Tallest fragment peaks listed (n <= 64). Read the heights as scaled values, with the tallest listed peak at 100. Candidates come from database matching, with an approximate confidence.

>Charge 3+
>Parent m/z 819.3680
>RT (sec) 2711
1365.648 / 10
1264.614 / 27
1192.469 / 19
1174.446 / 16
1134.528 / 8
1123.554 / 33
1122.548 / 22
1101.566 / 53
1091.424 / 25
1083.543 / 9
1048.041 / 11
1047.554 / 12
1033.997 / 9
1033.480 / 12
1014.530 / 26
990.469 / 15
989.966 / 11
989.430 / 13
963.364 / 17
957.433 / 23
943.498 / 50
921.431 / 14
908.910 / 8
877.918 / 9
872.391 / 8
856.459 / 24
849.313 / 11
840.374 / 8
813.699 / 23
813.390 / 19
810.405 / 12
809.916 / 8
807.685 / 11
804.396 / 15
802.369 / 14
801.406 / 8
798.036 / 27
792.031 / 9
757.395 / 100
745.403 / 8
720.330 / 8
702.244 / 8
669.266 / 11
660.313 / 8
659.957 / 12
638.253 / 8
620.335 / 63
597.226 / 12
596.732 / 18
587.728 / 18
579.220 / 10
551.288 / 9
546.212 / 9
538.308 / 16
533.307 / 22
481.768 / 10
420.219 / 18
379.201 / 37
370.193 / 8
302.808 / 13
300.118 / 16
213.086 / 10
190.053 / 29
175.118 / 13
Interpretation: [+42.0106]-M[+15.9949]NSSHSFNQTYSASVHSLGSTR
Confidence in the match: 99%
Chemical formula: C101H154N32O38S; Calculated monoisotopic mass: 2455.0823 Da; Matched intensity: 68%; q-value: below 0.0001; Protein match: Keratin, type I cytoskeletal 23 (Krt23, Q99PS0); Precursor neutral mass: 2455.082 Da; Order not shown by the fragments: N2-S3, G19-T21
Fragment annotation: 175.118 -> y1+; 420.219 -> y4+; 533.307 -> y5+; 620.335 -> y6+; 757.395 -> y7+; 379.201 -> y7++; 856.459 -> y8+; 943.498 -> y9+; 1014.530 -> y10+; 1101.566 -> y11+; 551.288 -> y11++; 1264.614 -> y12+; 804.396 -> y15++; 877.918 -> y16++; 921.431 -> y17++; 989.966 -> y18++; 1033.480 -> y19++; 190.053 -> b1+; 702.244 -> b6+; 849.313 -> b7+; 963.364 -> b8+; 1091.424 -> b9+; 546.212 -> b9++; 1192.469 -> b10+; 596.732 -> b10++; 370.193 -> y7-H2O++; 1083.543 -> y11-H2O+; 638.253 -> b6-CH4SO+; 1174.446 -> b10-H2O+; 587.728 -> b10-H2O++; 669.266 -> b11-H2O++; 798.036 -> precursor-CH4SO+++; 813.699 -> precursor-NH3+++; 990.469 -> y18++ isotope

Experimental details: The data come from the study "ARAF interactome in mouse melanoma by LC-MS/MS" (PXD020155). Sample organism: Mus musculus. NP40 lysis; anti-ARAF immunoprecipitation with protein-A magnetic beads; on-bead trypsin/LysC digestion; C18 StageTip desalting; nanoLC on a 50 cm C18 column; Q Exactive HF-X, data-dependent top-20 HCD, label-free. Experimental condition: strain: NRAS-mutated mouse melanoma cells; material: cultured melanoma cells; medium: HAM F-12 with 10% fetal bovine serum; extract: anti-ARAF immunoprecipitation, on-bead tryptic digest. The proteins had been digested by trypsin. Mass spectrometer: Q Exactive HF-X. Fragmentation method: HCD.